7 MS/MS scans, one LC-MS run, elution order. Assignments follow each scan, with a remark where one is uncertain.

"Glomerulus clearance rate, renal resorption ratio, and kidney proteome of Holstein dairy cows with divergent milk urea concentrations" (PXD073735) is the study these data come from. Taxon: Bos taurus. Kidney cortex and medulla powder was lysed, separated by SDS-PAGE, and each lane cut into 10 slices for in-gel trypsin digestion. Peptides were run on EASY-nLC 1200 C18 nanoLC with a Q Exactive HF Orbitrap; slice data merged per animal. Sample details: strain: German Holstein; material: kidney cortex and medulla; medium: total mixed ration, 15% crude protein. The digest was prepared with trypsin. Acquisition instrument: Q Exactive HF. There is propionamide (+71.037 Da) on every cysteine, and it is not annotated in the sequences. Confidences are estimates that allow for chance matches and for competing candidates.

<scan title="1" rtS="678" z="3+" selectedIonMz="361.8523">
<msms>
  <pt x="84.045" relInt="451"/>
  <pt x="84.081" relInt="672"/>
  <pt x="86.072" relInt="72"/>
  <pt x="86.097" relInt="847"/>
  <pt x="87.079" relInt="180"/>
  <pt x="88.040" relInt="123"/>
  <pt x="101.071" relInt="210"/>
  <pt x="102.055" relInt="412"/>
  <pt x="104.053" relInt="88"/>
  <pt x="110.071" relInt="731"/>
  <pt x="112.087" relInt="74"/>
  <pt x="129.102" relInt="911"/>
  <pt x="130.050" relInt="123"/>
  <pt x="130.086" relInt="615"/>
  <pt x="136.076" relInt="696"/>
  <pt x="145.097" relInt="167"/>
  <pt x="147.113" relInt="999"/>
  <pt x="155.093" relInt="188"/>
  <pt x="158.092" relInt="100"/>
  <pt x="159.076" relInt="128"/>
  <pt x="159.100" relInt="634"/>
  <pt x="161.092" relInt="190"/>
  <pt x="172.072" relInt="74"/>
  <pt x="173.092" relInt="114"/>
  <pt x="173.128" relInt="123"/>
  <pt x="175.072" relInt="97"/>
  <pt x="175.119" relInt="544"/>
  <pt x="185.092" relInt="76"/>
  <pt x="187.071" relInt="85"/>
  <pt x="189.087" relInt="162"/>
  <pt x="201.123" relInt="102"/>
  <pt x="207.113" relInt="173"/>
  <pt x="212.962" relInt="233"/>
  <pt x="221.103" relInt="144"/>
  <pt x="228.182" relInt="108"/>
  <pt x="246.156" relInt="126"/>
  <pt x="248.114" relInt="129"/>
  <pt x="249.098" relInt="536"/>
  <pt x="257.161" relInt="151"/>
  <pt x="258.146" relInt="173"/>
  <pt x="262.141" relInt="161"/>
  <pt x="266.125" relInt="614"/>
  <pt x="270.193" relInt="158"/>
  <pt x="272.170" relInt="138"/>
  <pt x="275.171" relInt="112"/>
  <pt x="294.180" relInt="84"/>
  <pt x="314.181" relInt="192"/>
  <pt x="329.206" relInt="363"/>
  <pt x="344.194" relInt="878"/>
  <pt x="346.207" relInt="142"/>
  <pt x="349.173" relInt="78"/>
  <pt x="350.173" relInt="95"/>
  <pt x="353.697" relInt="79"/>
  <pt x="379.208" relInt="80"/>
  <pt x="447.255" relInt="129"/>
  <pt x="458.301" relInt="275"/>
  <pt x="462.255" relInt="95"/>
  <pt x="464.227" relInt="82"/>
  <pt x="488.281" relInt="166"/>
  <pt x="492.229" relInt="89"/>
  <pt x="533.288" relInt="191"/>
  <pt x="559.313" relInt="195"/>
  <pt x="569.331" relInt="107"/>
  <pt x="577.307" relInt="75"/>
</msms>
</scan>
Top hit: QHLEETAQK 99%
Mods: none | Monoisotopic mass: 1082.5356 Da | Bond coverage: 6 of 8 | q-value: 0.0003 | Species: Bos taurus
Explained peaks: immonium E-H2O at 84.045 | immonium K-NH3 at 84.081 | immonium L/I at 86.097 | a1 at 101.071 | immonium E at 102.055 | immonium H at 110.071 | y1-H2O at 129.102 | y1-NH3 at 130.086 | y1 at 147.113 | b2-H2O at 248.114 | b2-NH3 at 249.098 | y2-H2O at 257.161 | y2-NH3 at 258.146 | b2 at 266.125 | y2 at 275.171 | y3 at 346.207 | b3 at 379.208 | y4 at 447.255

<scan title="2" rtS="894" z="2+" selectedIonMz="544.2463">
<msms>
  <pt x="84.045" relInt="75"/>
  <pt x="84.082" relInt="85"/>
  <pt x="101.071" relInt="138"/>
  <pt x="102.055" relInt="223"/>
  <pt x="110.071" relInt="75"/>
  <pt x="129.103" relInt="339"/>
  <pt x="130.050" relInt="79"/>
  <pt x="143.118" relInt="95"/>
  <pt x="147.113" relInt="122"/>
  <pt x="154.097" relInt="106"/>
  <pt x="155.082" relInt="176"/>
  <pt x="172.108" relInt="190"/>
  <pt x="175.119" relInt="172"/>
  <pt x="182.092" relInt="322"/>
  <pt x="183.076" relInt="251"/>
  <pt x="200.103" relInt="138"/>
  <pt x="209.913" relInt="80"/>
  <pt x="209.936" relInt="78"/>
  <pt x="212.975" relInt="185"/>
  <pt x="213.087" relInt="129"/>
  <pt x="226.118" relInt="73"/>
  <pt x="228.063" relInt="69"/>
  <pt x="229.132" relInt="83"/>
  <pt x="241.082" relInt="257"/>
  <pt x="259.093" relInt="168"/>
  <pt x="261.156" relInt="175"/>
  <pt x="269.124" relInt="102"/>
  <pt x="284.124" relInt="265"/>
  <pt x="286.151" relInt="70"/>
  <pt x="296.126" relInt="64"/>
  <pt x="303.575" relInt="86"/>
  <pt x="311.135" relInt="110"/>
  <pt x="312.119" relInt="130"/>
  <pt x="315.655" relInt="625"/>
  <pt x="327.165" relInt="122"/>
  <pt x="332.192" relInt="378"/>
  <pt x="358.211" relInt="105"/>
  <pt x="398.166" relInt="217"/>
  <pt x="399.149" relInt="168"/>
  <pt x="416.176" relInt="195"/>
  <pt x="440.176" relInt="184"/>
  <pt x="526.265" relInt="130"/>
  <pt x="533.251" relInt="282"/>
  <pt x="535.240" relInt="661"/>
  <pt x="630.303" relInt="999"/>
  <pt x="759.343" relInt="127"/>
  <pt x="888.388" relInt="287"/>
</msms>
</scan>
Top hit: QAEEPPCSR 99%
Mods: only the fixed ones | Monoisotopic mass: 1086.4764 Da | Bond coverage: 5 of 8 | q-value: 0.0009 | Species: Bos taurus
Explained peaks: immonium E-H2O at 84.045 | a1 at 101.071 | immonium E at 102.055 | a2 at 172.108 | y1 at 175.119 | b2-H2O at 182.092 | b2-NH3 at 183.076 | b2 at 200.103 | EE-H2O internal at 241.082 | EE internal at 259.093 | b3-H2O at 311.135 | b3-NH3 at 312.119 | y5^2 at 315.655 | b4-H2O at 440.176 | y4 at 533.251 | prec-H2O^2 at 535.240 | y5 at 630.303 | y6 at 759.343 | y7 at 888.388

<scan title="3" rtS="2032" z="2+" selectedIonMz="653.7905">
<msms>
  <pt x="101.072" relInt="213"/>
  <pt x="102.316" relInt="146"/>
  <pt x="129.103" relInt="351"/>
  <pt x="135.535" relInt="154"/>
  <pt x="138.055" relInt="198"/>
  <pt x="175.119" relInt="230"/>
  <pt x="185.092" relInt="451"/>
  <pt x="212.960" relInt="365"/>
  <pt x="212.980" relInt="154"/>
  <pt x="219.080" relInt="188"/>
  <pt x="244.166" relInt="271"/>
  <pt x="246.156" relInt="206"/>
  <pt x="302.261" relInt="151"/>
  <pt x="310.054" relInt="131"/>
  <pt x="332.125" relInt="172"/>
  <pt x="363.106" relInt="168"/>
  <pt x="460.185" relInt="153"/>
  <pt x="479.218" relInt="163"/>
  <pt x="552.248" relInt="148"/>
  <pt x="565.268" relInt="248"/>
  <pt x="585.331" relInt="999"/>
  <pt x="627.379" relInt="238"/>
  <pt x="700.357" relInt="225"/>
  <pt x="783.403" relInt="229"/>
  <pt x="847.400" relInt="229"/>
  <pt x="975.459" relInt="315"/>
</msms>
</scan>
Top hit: (ac)-AAM(ox)QM(ox)DPELAR 99%
Mods: acetylation on the N-terminus, oxidation on M3 and oxidation on M5 | Monoisotopic mass: 1305.5693 Da | Bond coverage: 7 of 10 | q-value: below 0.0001 | Species: Bos taurus
Explained peaks: immonium Q at 101.072 | y1 at 175.119 | b2 at 185.092 | AM(ox) internal at 219.080 | y2 at 246.156 | b3 at 332.125 | b4 at 460.185 | y8-H2O^2 at 479.218 | y5 at 585.331 | y6 at 700.357 | y7-CH4SO at 783.403 | y7 at 847.400 | y8 at 975.459

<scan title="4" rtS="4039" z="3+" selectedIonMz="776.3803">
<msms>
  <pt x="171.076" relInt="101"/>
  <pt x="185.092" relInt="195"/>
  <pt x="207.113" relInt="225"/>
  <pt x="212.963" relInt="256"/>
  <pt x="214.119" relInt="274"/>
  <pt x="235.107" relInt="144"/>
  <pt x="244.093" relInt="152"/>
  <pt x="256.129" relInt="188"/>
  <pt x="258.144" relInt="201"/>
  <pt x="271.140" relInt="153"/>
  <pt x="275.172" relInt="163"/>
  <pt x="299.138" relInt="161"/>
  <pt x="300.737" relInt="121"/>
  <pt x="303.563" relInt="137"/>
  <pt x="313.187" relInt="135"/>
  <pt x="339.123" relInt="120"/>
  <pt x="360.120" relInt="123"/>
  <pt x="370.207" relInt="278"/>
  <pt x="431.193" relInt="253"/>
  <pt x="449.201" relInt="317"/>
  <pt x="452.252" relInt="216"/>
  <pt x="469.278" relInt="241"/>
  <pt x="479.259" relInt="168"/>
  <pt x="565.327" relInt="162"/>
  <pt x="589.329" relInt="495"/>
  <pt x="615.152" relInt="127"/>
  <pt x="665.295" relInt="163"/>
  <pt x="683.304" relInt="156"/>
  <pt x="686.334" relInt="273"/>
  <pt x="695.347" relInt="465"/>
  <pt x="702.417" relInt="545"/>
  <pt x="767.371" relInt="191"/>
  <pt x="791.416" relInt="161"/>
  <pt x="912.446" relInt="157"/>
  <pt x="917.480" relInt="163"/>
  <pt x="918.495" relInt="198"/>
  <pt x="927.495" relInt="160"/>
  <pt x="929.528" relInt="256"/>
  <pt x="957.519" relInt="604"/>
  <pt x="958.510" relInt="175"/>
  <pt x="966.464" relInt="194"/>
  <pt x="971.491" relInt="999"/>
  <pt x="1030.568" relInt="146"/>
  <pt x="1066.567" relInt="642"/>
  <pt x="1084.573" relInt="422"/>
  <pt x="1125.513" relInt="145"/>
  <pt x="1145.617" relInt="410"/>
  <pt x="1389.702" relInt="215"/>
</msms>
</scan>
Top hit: YAPSYTPSAPM(ox)DTNLLSNIQK 90%
Mods: oxidation on M11 | Monoisotopic mass: 2326.1151 Da | Bond coverage: 8 of 20 | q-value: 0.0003 | Species: Bos taurus
Explained peaks: a2 at 207.113 | b2 at 235.107 | APS internal at 256.129 | y2-NH3 at 258.144 | y2 at 275.172 | PM(ox)D internal at 360.120 | PSYT internal at 449.201 | y5 at 589.329 | b6-H2O at 665.295 | b6 at 683.304 | y12^2 at 695.347 | y6 at 702.417 | y8 at 929.528 | y10 at 1145.617 | y12 at 1389.702

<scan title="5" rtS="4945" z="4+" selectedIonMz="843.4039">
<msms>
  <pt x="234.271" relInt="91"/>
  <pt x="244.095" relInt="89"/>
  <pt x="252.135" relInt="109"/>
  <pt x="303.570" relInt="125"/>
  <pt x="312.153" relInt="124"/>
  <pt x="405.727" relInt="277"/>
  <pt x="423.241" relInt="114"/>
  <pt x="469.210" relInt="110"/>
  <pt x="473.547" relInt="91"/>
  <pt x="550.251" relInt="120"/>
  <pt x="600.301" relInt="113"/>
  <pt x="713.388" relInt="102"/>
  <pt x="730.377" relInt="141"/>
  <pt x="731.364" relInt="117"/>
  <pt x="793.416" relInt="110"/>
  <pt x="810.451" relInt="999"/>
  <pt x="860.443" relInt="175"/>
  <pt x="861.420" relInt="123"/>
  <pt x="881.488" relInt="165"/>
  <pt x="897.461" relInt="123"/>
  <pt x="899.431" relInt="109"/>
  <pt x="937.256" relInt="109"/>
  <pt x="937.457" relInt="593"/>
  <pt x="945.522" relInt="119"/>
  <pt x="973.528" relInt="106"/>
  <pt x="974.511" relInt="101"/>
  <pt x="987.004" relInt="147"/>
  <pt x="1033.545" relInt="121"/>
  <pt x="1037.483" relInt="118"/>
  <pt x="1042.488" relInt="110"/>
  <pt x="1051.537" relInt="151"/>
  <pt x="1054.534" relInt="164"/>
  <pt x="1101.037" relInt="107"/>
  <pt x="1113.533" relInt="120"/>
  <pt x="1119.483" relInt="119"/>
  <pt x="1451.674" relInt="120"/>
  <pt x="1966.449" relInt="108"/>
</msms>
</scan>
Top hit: AYEDVVDDGGELMEERPPFPATAAPLAQPER 60%
Explained peaks: GGE internal at 244.095 | y7^2 at 405.727 | y5 at 600.301 | y6 at 713.388 | y7-NH3 at 793.416 | y7 at 810.451 | y8 at 881.488 | y19^2 at 1054.534

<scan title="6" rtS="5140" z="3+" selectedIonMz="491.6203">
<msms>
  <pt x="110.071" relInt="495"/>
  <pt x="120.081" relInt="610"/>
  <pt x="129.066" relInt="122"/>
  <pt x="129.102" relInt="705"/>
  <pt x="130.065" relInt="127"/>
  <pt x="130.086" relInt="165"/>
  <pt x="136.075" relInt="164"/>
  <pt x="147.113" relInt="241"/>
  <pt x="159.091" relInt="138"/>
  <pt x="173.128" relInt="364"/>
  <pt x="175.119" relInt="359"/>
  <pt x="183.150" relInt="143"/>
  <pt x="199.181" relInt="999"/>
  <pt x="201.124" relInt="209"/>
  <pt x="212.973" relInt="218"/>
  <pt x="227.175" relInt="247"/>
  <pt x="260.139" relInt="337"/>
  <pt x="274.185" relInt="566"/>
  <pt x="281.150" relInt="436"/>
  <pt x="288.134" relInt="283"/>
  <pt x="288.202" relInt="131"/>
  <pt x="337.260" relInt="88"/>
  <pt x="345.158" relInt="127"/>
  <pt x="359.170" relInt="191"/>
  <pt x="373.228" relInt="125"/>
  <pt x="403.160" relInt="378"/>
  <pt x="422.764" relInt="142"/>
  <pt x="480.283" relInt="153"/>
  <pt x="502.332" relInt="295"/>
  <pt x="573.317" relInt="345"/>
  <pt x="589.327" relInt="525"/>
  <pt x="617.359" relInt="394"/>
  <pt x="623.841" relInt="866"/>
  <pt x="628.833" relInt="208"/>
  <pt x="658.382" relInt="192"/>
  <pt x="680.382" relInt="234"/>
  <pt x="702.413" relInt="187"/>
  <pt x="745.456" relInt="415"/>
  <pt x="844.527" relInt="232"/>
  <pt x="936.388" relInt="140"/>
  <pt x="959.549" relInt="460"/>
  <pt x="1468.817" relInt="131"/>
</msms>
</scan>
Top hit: LLTWDVKDTLLR 99%
Mods: none | Monoisotopic mass: 1471.8399 Da | Bond coverage: 10 of 11 | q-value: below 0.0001 | Species: Bos taurus
Explained peaks: immonium W at 159.091 | y1 at 175.119 | a2 at 199.181 | b2 at 227.175 | TW-CO internal at 260.139 | TW internal at 288.134 | y2 at 288.202 | y6^2 at 373.228 | TWD internal at 403.160 | y7^2 at 422.764 | y8^2 at 480.283 | y4 at 502.332 | y9^2 at 573.317 | y5 at 617.359 | y10^2 at 623.841 | y11^2 at 680.382 | y6 at 745.456 | y7 at 844.527 | y8 at 959.549

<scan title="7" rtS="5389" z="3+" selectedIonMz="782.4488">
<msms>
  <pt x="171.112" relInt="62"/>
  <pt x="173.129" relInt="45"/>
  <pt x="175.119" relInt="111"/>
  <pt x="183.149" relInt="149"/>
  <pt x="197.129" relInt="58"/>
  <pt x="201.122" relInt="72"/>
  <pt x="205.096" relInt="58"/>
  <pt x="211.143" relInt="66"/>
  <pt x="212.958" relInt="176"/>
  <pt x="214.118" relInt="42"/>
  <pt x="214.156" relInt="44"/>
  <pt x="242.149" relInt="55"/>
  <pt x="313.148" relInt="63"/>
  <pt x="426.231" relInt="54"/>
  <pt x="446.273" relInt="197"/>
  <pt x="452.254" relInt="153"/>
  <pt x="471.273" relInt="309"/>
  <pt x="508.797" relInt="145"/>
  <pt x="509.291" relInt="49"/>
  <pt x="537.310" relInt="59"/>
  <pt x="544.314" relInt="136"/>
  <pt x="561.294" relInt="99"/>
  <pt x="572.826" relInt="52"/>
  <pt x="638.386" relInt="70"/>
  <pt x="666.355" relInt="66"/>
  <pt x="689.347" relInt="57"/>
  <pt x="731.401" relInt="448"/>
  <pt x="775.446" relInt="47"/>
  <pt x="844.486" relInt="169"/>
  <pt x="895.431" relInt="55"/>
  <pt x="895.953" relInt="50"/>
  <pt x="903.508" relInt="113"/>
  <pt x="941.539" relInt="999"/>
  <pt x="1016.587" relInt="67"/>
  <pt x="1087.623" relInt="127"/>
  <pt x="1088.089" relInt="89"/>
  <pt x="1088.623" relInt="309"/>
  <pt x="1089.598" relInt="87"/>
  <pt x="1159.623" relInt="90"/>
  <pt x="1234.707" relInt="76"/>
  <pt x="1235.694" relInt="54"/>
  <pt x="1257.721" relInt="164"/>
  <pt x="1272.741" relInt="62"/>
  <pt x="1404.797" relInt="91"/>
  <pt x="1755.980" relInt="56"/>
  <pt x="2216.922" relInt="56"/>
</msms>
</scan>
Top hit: GLPSQLLVHGALAFPLGLDASLR 85%
Mods: none | Monoisotopic mass: 2344.3267 Da | Bond coverage: 9 of 22 | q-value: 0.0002 | Species: Bos taurus
Explained peaks: b2 at 171.112 | SL-CO internal at 173.129 | y1 at 175.119 | LP-CO internal at 183.149 | SL internal at 201.122 | LP internal at 211.143 | QL-CO internal at 214.156 | QL internal at 242.149 | PSQ internal at 313.148 | LPSQ internal at 426.231 | y4 at 446.273 | y9^2 at 471.273 | b11^2 at 537.310 | y5 at 561.294 | PSQLLV internal at 638.386 | y7 at 731.401 | y8 at 844.486 | y9 at 941.539 | y10 at 1088.623 | b13 at 1257.721 | y12 at 1272.741 | b14 at 1404.797